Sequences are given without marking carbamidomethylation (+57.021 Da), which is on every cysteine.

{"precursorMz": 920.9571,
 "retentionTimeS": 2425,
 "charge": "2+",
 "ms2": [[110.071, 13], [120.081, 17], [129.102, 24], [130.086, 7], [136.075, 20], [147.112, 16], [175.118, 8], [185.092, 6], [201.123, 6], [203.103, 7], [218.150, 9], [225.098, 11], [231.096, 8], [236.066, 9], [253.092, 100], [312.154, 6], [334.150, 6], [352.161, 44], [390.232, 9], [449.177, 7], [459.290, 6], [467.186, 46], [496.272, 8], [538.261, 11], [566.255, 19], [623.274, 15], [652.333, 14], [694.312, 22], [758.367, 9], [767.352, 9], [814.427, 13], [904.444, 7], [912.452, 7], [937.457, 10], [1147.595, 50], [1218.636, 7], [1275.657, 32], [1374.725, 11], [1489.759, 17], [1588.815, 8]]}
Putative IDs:
1) DHVDVGAPLGLDFDTAAK, 99%
Formula: C81H125N21O28
Precursor error: -0.4 ppm
Explained intensity: 86%
Bond coverage: 12 of 17
Observed mass: 1839.900 Da
Order not shown by the fragments: D1-H2, P8-L9, G10-L11, F13-D14, T15-A16
Assignments:
| m/z | ion |
|---|---|
| 253.092 | b2 |
| 1147.595 | y11 |
| 467.186 | b4 |
| 352.161 | b3 |
| 1275.657 | y13 |
| 129.102 | y1-H2O |
| 694.312 | b7 |
| 566.255 | b5 |
| 1489.759 | y15 |
| 120.081 | imm F |
| 147.112 | y1 |
| 623.274 | b6 |
| 652.333 | y6 |
| 110.071 | imm H |
| 538.261 | a5 |
| 225.098 | a2 |
| 1374.725 | y14 |
| 937.457 | y9 |
| 390.232 | y4 |
| 767.352 | y7 |
| 218.150 | y2 |
| 1588.815 | y16 |
| 496.272 | int(PLGLD) |
| 904.444 | b9 |
| 449.177 | b4-H2O |
| 130.086 | y1-NH3 |
| 1218.636 | y12 |
| 912.452 | precursor-NH3(2+) |
| 201.123 | y2-NH3 |
| 334.150 | b3-H2O |

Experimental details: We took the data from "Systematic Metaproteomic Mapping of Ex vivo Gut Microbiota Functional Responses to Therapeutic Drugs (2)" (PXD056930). The study tests how 312 therapeutic compounds affect the metaproteomes of six ex vivo cultured human gut microbiota, looking at functional redundancy and antimicrobial resistance proteins. This deposit holds two label-free runs from the drug-screen plates. Conditions of this sample: organism: human gut metagenome; material: feces (ex vivo cultured gut microbiota). Protease for the digest: trypsin. The fragmentation method was HCD, and the measurements were made on Orbitrap Exploris 480.